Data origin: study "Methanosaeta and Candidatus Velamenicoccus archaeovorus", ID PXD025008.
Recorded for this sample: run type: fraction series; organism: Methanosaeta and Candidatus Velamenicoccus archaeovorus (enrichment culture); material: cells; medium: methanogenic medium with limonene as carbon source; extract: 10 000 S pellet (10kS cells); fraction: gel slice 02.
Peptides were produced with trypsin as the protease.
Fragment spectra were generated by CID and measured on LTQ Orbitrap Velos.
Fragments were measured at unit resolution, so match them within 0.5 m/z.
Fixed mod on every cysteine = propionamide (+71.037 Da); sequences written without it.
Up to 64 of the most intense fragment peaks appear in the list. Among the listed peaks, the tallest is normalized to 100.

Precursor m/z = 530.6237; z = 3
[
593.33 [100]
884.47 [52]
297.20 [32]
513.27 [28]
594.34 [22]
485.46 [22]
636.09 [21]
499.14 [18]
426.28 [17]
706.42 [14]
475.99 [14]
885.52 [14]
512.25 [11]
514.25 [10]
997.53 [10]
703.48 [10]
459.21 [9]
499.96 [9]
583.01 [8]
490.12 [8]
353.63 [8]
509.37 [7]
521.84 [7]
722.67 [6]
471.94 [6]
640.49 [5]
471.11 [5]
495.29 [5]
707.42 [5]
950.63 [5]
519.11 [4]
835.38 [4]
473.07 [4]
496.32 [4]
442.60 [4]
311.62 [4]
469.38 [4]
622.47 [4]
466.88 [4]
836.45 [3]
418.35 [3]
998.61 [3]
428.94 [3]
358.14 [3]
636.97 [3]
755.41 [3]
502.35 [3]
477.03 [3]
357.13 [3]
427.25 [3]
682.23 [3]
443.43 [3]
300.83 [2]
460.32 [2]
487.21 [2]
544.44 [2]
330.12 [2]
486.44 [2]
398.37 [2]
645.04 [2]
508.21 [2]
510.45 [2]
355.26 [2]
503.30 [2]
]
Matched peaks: 593.33 -> y4, 297.20 -> y4^2+, 706.42 -> y5, 835.38 -> y6, 475.99 -> y7^2+, 703.48 -> y12^2+, 426.28 -> b5, 640.49 -> b7, 755.41 -> b8, 884.47 -> b9, 997.53 -> b10, 499.14 -> b10^2+, 427.25 -> b5 isotope, 594.34 -> y4 isotope, 707.42 -> y5 isotope, 885.52 -> b9 isotope, 998.61 -> b10 isotope
Candidate sequences:
  LAAGLTLDEIPYWK (prob. 0.99)
Molecular formula: C76H116N16O21; Theoretical neutral mass: 1588.8501 Da; Precursor mass error: -0.5 ppm; Matched intensity: 55%; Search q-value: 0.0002; Residues whose order the peaks leave open: L1-A2, A3-L5, T6-L7, P11-K14